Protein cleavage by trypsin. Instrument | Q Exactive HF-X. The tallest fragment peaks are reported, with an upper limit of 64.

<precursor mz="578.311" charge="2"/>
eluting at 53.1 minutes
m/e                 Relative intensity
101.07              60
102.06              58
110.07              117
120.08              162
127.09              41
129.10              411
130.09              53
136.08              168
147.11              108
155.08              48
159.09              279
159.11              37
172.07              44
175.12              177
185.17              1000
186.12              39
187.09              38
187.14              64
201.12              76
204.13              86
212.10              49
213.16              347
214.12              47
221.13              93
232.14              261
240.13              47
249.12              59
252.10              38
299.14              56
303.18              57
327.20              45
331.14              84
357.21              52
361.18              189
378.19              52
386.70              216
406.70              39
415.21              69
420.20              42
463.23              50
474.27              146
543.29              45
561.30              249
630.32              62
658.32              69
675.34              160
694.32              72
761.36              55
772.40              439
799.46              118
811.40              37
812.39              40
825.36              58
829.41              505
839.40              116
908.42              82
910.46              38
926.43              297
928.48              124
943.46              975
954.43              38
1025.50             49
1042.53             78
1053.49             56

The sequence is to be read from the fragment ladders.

A neutral mass of 1154.607 Da follows from the precursor at m/z 578.311 with charge 2+.

y series, reading in from the C-terminus, initial value water plus a proton (19.018):
y1 175.12: +156.10 = R
y2 232.14: +57.02 = G
y3 361.18: +129.04 = E
y4 474.27: +113.09 = L/I
y5 561.30: +87.03 = S
y6 675.34: +114.04 = N
y7 772.40: +97.06 = P
y8 829.41: +57.01 = G
y9 943.46: +114.05 = N
y10 1042.53: +99.07 = V
Final y -> MH+: 113.08 = L/I

b ladder, starting at 1.007 for a proton, read from the N-terminus:
b2 213.16: +212.15 = a gap that could be L/I + V
b3 327.20: +114.04 = N

The spectrum matches LVNGPNSLEGR, whose calculated mass is 1154.604 Da. These steps cannot tell L from I.

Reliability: 99%
Fragment matches:
Imm-E	102.06
int(GP-CO)	127.09
int(GP)	155.08
int(NG)	172.07
y1	175.12
a2	185.17
int(VN-CO)	186.12
int(SL)	201.12
int(PN)	212.10
b2	213.16
int(VN)	214.12
y2	232.14
int(PNS)	299.14
b3	327.20
y3	361.18
y7-NH3++	378.19
y7++	386.70
y8-NH3++	406.70
y8++	415.21
y9-H2O++	463.23
y4	474.27
y5-H2O	543.29
y5	561.30
y6-NH3	658.32
y6	675.34
y7	772.40
y8-NH3	812.39
y8	829.41
y9-NH3	926.43
y9	943.46
y10-NH3	1025.50
y10	1042.53